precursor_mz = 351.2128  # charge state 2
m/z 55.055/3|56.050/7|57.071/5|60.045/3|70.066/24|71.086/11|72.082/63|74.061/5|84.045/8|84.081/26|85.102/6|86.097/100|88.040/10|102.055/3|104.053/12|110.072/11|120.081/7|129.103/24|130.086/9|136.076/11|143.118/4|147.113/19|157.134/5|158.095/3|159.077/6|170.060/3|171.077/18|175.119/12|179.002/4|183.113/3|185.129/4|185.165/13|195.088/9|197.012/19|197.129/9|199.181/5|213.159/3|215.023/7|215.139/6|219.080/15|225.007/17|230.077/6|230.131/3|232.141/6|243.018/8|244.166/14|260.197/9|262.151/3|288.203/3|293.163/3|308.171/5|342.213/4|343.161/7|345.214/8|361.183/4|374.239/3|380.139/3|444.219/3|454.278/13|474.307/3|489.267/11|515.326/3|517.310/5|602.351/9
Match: SVGLTPK
Confidence in the match: likely
Observed mass: 700.411 Da
Identified fragments: 86.097 = imm(L/I); 72.082 = imm(V); 84.081 = imm(K-NH3); 129.103 = y1-H2O; 70.066 = imm(P); 147.113 = y1; 244.166 = y2; 130.086 = y1-NH3; 345.214 = y3; 74.061 = imm(T); 342.213 = precursor-H2O(2+); 515.326 = y5; 60.045 = a1

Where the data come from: Species listed for the study: Homo sapiens and Mus musculus. For digestion, trypsin was used. The mass spectrometer was Q Exactive.